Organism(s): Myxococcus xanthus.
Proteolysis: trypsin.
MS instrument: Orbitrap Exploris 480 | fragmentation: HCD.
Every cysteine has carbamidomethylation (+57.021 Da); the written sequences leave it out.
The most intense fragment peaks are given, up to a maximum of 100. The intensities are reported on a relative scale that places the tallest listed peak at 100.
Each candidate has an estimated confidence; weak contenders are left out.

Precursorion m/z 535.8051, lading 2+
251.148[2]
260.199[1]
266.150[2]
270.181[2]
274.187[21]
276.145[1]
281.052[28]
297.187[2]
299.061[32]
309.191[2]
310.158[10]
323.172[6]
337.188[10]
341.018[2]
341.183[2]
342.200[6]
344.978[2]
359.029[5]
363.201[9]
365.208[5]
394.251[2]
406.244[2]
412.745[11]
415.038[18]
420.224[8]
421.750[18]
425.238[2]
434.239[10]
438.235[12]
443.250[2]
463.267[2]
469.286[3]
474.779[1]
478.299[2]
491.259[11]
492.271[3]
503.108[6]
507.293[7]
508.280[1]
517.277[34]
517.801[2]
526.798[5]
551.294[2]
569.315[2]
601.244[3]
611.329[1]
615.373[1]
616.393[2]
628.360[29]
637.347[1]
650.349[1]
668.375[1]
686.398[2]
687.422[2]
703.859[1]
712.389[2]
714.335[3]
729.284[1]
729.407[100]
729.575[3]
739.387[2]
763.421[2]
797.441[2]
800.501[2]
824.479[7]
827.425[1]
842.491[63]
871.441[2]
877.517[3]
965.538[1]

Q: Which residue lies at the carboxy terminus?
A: That is arginine (R).

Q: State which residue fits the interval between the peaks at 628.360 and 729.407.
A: A residue mass of 101.048, that of threonine (T), matches the observed gap of 101.047.

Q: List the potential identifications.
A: DLLTK(bio)VR [probable]

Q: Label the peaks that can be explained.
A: 274.187 [y2], 342.200 [b3], 365.208 [y4++], 412.745 [y5-H2O++], 421.750 [y5++], 425.238 [b4-H2O], 443.250 [b4], 469.286 [y6-H2O++], 526.798 [precursor-H2O++], 569.315 [internal LTK(bio)], 611.329 [y3-NH3], 628.360 [y3], 729.407 [y4], 824.479 [y5-H2O], 842.491 [y5]

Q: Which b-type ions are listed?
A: b3 and b4.

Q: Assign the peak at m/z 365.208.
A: The peak at m/z 365.208 is assigned to y4++, which represents the last 4 residues (TKVR), charge 2+.

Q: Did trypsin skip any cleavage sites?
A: None.

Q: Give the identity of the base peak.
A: For m/z 729.407, the assignment is y4: the last 4 residues (TKVR), charge 1+.